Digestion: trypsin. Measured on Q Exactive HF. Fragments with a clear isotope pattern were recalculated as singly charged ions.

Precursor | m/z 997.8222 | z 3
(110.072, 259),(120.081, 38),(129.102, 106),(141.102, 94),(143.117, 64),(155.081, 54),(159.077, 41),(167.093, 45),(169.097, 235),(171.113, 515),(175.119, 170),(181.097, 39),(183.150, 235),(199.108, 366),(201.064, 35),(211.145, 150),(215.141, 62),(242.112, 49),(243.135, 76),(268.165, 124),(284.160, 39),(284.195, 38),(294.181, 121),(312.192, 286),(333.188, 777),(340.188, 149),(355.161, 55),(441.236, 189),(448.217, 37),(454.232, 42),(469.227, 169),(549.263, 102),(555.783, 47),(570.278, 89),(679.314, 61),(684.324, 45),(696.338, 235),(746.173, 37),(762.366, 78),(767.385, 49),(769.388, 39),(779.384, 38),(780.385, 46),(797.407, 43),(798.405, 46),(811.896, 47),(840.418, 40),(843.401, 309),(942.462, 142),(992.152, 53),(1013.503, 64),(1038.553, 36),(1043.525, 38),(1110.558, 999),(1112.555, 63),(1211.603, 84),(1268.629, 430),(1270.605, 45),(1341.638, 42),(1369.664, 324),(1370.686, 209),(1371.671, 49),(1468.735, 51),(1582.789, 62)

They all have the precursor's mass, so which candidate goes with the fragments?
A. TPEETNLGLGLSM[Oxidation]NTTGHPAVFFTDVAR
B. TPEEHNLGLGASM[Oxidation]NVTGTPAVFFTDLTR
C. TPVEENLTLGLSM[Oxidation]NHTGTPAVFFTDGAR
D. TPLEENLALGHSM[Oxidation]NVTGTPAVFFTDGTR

D, TPLEENLALGHSM[Oxidation]NVTGTPAVFFTDGTR. Number of matched b and y ions: 2 for A, 2 for B, 2 for C and 24 for D.

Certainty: secure
Peaks accounted for:
imm H 110.072
imm F 120.081
internal PA-CO 141.102
internal TG 159.077
internal PA 169.097
a2 171.113
y1 175.119
b2-H2O 181.097
internal PL-CO 183.150
b2 199.108
internal PL 211.145
internal LE-CO 215.141
internal LE 243.135
internal PAV 268.165
a3 284.195
b3-H2O 294.181
b3 312.192
y3 333.188
internal PLE 340.188
b4 441.236
y4 448.217
internal PLEE 469.227
y5 549.263
y10++ 555.783
b5 570.278
b6 684.324
y6 696.338
b14++ 762.366
b7-NH3 780.385
b7 797.407
b15++ 811.896
y7 843.401
y8 942.462
precursor-NH3+++ 992.152
y9 1013.503
b10 1038.553
y10 1110.558
y11 1211.603
y12 1268.629
y13 1369.664
y14 1468.735
y15 1582.789